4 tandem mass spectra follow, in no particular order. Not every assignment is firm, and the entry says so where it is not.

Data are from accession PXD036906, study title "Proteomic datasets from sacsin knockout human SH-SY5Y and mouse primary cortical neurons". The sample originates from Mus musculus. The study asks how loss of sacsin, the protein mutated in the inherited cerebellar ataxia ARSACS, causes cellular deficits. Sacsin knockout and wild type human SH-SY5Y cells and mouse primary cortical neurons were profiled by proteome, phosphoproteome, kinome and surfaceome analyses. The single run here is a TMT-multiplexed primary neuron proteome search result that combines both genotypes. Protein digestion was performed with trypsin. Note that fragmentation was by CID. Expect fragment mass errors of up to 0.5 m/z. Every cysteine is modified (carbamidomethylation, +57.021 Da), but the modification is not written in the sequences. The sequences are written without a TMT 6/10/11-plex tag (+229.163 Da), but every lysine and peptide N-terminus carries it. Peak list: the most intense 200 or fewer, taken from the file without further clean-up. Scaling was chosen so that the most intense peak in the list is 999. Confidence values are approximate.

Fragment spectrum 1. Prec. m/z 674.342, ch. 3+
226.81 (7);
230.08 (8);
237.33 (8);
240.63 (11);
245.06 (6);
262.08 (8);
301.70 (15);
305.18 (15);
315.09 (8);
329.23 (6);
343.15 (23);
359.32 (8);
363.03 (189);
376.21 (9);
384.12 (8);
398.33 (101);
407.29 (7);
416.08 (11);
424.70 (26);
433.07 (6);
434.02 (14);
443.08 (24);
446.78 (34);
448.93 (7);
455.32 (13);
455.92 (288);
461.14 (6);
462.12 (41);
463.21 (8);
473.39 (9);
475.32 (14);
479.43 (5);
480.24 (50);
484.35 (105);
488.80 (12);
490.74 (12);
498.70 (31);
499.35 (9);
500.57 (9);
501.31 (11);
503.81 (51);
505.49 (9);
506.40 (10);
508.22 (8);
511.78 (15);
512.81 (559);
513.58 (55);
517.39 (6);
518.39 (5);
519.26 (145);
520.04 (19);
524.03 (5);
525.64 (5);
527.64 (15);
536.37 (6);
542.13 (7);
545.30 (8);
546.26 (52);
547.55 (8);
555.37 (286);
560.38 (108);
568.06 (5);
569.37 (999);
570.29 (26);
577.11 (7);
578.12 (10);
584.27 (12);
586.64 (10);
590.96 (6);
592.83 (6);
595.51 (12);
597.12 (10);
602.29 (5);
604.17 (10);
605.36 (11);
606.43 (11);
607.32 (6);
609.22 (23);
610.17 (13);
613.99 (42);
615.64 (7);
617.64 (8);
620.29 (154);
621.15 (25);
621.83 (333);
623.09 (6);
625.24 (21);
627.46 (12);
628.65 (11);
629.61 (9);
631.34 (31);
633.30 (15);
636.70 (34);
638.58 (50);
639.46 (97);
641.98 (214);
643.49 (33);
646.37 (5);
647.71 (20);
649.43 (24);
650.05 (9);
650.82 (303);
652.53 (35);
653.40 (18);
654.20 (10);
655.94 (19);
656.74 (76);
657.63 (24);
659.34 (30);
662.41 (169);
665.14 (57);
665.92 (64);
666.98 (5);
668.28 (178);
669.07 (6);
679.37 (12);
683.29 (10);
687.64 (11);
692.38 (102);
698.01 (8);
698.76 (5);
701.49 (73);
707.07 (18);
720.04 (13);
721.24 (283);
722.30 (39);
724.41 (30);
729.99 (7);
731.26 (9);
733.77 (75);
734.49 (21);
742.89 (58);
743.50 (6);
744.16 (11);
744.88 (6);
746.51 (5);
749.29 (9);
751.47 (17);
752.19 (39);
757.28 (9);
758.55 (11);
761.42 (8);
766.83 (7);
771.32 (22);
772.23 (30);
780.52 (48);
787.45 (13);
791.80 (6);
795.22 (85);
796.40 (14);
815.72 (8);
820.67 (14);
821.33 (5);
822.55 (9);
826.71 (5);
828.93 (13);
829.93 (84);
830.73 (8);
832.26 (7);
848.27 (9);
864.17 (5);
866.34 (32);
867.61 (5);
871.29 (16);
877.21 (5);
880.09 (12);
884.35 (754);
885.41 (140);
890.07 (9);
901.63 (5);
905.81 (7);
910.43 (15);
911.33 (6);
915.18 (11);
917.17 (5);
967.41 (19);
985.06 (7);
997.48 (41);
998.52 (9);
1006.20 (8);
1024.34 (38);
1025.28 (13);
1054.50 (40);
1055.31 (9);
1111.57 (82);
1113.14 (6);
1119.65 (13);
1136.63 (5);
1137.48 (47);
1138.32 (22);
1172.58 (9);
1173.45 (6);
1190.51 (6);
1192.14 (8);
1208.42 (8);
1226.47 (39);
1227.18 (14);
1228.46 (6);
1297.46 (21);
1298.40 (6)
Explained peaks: y3 +TSR (363.03); y5 +GV (519.26); y6 +T (620.29); y7 +T (721.24); y8 +Y (884.35); y9 +I (997.48); y10 +G (1054.50); y11 +G (1111.57); y12 +N(+0.98) (1226.47); y12++ (613.99); y13 +A (1297.46); y13++ (649.43); b1 +I (343.15); b2 +H (480.24); b3 +E (609.22); b4 +D (724.41); b5 +A (795.22); b5++ (398.33); b6++ +N(+0.98) (455.92); b7++ +G (484.35); b8 +G (1024.34); b8++ (512.81); b9 +I (1137.48); b9++ (569.37); b10++ +Y (650.82); b11++ +T (701.49); b13++ +TG (780.52); b14++ +V (829.93); b10-H2O++ (641.98); b11-H2O++ (692.38); b9-H2O++ or y16+++ (560.38); parent-H2O+++ (668.28); y6 iso1 (621.15); y7 iso1 (722.30); b5 iso1 (796.40); y8 iso1 (885.41); y9 iso1 (998.52); b8 iso1 (1025.28); y10 iso1 (1055.31); b9 iso1 (1138.32); y13 iso1 (1298.40)
Possible peptides:
* IHEDAN(+0.98)GGIYTTGVTSR - 99%
PTMs: deamidation on N6 | Cleavages seen: 14 of 16

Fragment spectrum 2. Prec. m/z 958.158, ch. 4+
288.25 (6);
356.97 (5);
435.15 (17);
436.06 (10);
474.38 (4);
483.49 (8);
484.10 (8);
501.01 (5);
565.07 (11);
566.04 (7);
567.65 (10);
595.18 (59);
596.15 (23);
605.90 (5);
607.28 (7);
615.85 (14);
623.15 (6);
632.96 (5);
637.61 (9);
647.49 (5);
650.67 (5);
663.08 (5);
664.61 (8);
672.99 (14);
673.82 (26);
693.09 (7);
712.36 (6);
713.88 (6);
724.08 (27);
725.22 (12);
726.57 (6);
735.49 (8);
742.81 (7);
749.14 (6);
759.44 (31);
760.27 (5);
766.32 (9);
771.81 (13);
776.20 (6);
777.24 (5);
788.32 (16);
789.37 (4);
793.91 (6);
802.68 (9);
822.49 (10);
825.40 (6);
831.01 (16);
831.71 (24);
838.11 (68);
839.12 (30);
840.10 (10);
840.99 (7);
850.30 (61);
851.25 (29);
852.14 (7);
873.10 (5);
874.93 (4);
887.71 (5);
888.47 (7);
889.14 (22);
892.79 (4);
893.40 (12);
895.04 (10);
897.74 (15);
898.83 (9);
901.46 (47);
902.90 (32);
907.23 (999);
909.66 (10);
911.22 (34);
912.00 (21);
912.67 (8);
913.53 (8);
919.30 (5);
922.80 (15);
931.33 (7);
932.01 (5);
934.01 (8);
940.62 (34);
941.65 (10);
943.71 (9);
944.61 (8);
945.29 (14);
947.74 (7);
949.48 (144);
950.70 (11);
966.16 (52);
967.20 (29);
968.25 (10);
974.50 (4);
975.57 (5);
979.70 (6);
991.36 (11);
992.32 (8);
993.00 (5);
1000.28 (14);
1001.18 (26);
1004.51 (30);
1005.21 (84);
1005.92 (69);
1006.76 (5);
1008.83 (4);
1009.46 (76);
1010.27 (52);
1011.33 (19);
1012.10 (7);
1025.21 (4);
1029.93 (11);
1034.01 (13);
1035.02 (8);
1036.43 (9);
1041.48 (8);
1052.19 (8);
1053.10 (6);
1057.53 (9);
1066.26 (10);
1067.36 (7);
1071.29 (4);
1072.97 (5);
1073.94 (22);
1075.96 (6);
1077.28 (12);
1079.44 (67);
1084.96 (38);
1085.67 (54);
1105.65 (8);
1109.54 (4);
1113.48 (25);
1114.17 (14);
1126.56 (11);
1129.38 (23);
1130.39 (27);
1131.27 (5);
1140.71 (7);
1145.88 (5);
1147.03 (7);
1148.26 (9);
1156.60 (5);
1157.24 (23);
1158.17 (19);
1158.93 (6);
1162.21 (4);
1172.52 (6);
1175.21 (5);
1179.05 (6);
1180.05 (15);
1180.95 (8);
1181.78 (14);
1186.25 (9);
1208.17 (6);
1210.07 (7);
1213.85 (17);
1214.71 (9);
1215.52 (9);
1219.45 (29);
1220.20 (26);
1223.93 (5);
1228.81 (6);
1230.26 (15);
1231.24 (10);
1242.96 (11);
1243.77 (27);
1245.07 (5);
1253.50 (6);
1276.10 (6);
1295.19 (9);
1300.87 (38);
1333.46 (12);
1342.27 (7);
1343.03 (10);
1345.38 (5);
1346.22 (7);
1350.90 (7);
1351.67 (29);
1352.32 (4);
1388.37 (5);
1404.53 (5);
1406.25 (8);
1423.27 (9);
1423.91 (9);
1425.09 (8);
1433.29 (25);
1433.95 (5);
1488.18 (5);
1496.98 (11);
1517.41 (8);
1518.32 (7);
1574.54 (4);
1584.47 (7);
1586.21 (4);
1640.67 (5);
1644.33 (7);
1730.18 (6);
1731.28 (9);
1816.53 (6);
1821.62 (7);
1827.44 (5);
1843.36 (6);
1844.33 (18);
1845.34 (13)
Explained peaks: y4 (595.18); y5 +E (724.08); y6 +N (838.11); y7 +Q (966.16); y8 +Y (1129.38); y15++ (911.22); y17++ +PV (1009.46); b11++ (850.30); b12++ +I (907.23); b14++ +PV (1005.21); b15++ +C (1084.96); b16++ +G (1113.48); y7-NH3 or b22-H2O+++ (949.48); y4 iso1 (596.15); y5 iso1 (725.22); y6 iso1 (839.12); y7 iso1 (967.20)
Possible peptides:
* CACQFQCHTNYIPVCGSN(+0.98)GDTYQNECFLR - 75%
* CACQFQCHTNYIPVCGSNGDTYQN(+0.98)ECFLR - 5%
Too few site-determining ions to place the modification firmly.

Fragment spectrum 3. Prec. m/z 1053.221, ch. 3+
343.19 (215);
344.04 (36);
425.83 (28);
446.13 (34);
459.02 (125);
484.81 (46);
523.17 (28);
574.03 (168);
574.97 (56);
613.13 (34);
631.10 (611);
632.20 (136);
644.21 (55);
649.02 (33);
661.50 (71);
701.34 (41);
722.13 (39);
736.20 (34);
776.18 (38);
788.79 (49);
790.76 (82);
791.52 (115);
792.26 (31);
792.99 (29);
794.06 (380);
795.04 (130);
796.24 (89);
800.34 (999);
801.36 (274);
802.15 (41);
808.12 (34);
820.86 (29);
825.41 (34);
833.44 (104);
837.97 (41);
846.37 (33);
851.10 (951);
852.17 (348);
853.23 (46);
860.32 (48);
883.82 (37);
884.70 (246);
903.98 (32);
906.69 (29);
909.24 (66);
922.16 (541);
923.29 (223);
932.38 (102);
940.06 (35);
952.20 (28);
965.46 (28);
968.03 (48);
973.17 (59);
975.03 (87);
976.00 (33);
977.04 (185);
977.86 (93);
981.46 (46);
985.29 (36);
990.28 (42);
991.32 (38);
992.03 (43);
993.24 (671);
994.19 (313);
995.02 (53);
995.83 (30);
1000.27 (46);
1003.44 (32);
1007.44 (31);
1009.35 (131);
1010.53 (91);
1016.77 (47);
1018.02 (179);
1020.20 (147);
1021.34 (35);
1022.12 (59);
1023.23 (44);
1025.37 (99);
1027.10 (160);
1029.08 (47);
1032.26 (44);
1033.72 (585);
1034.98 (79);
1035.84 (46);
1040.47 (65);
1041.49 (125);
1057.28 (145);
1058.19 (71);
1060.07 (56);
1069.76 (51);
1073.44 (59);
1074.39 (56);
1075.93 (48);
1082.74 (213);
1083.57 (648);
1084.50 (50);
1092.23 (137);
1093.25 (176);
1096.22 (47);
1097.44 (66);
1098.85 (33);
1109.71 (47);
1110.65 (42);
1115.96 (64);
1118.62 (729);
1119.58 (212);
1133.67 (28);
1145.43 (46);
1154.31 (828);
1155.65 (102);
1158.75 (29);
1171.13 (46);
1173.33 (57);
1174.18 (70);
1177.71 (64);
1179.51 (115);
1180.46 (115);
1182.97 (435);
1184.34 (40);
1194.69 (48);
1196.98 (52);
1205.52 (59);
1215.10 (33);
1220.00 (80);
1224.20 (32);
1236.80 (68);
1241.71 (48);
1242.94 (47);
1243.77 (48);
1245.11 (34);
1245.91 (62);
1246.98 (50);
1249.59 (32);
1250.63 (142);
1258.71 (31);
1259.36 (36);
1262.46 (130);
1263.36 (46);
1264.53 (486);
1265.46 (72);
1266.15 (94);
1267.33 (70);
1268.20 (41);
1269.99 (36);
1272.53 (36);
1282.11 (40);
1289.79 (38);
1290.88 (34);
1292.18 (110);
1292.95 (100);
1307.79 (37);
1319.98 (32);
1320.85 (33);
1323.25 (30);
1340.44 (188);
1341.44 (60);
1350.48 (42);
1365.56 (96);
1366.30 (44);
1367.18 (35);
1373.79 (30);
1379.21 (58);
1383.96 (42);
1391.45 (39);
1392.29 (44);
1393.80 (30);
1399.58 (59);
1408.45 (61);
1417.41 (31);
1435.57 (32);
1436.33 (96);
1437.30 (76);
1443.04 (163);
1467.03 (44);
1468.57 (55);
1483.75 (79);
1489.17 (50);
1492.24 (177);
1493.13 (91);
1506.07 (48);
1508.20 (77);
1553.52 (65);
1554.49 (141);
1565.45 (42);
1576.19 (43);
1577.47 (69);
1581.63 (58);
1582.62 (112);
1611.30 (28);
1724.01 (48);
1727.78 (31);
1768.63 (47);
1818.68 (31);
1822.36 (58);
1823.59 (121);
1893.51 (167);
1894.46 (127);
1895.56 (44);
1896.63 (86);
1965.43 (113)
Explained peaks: y4 (459.02); y5 +N(+0.98) (574.03); y6 +G (631.10); y7 +Y (794.06); y8 +G (851.10); y9 +A (922.16); y10 +A (993.24); y11 +V (1092.23); y12 +I (1205.52); y13 +G (1262.46); y22++ (1179.51); b1 +I (343.19); b4 +PGF (644.21); b6 +GV (800.34); b8 +PC (1057.28); b11 +PSV (1340.44); b12 +Q (1468.57); b13 +L (1581.63); b14++ +W (884.70); b16++ +QG (977.04); b17++ +I (1033.72); b18++ +V (1083.57); b19++ +A (1118.62); b21++ +AG (1182.97); b22++ +Y (1264.53); b26++ (1443.04); b27++ +V (1492.24); y23-H2O++ (1220.00); b9 or b20++ (1154.31); y5 iso1 (574.97); y6 iso1 (632.20); y7 iso1 (795.04); b6 iso1 (801.36); y8 iso1 (852.17); y9 iso1 (923.29); y10 iso1 (994.19); b8 iso1 (1058.19); y13 iso1 (1263.36); b11 iso1 (1341.44)
Possible peptides:
* IPGFGVPCPSVQLWQGIVAAGYGN(+0.98)GQVR - 95%
PTMs: deamidation on N24 | Cleavages seen: 20 of 27

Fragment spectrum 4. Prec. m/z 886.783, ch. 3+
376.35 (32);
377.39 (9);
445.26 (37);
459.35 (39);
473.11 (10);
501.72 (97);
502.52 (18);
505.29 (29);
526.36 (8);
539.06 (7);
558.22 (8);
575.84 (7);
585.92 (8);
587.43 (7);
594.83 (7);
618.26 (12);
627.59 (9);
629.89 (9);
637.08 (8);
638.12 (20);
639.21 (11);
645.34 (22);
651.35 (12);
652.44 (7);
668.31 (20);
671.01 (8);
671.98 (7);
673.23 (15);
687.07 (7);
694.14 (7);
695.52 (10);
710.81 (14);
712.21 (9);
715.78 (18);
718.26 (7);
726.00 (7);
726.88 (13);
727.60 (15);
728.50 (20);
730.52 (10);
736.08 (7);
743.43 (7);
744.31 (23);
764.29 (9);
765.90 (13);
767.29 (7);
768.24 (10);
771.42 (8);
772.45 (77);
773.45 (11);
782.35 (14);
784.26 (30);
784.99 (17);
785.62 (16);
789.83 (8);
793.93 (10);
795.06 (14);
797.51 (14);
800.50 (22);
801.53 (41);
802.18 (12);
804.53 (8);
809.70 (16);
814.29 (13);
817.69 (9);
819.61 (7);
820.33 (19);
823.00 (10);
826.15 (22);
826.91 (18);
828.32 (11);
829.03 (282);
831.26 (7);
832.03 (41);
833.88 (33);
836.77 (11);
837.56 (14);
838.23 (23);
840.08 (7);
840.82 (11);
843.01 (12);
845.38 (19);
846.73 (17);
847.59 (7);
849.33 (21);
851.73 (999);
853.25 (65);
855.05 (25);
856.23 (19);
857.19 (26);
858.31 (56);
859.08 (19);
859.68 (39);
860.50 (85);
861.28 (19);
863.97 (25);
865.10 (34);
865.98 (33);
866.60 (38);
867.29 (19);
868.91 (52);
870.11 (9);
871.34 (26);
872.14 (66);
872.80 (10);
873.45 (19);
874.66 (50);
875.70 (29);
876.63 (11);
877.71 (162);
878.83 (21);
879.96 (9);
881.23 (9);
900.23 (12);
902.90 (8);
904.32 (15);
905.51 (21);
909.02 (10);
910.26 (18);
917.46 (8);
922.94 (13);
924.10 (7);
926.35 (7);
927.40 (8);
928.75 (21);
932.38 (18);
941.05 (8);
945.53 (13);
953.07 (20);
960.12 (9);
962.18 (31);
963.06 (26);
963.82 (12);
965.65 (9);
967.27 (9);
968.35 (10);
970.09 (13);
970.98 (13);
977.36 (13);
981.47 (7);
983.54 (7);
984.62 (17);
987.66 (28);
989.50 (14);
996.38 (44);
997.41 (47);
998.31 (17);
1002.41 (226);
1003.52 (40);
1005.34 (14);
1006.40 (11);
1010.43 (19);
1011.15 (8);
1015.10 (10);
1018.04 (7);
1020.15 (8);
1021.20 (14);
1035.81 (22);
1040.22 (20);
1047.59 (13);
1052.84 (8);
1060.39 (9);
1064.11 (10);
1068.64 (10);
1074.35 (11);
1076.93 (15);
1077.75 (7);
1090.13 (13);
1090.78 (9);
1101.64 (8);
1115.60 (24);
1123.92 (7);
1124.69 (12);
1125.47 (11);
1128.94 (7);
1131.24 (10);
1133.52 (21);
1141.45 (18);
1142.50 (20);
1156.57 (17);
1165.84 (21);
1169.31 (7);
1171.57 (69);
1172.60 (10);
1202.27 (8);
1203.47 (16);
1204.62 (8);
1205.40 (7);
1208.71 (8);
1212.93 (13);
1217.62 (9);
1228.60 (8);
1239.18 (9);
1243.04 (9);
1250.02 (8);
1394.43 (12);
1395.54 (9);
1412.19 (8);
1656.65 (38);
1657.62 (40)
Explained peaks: y1 +K (376.35); y2 +E (505.29); y6 (905.51); y7 +P (1002.41); y7++ (501.72); y8 +L (1115.60); y20++ (1171.57); b2 +SQ (445.26); b5 +PMA (744.31); b14 (1656.65); b14++ (829.03); b15++ +P (877.71); y1 iso1 (377.39); y7 iso1 (1003.52); b14 iso1 (1657.62)
Possible peptides:
* SQPMAQDSGPSDLLPN(+0.98)GDLEK - 85%
PTMs: deamidation on N16 | Cleavages seen: 8 of 20